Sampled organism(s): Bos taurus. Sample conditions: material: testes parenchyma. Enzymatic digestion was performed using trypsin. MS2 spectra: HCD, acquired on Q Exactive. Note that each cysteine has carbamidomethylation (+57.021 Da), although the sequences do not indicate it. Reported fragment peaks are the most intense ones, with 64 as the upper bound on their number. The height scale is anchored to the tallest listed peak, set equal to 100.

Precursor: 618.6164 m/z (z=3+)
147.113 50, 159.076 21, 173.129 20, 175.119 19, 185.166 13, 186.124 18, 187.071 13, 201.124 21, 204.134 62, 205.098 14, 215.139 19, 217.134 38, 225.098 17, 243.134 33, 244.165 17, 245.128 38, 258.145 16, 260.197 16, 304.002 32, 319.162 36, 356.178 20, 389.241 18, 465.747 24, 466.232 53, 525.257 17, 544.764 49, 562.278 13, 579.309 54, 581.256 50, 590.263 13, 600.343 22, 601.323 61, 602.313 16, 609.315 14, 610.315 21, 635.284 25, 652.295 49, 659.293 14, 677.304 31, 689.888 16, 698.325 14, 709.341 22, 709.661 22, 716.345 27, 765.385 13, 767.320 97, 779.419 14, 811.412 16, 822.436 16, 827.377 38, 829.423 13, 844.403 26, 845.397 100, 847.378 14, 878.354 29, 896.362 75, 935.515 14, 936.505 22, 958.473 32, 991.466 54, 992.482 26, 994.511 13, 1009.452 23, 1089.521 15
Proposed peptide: FGTFHSPALEDADFDGK - confident
Modified residues: none
Molecular formula: C84H116N20O28
Precursor error: +0.3 ppm
Explained intensity: 48%
Bond coverage: 11 of 16
From protein: EH-domain containing 2 (EHD2, Q2KJ47)
Organism: Bos taurus
Neutral mass: 1852.827 Da
Order not fixed by the main ion series: F1-G2, T3-S6, P7-A8
Labelled peaks: 845.397 b8, 767.320 y7, 896.362 y8, 204.134 y2, 466.232 y4, 581.256 y5, 147.113 y1, 652.295 y6, 827.377 b8-H2O, 319.162 y3, 243.134 internal LE, 958.473 b9, 677.304 b6, 878.354 y8-H2O, 1009.452 y9, 159.076 internal GT, 215.139 internal LE-CO, 186.124 y2-H2O, 225.098 internal HS, 659.293 b6-H2O, 205.098 b2, 187.071 internal DA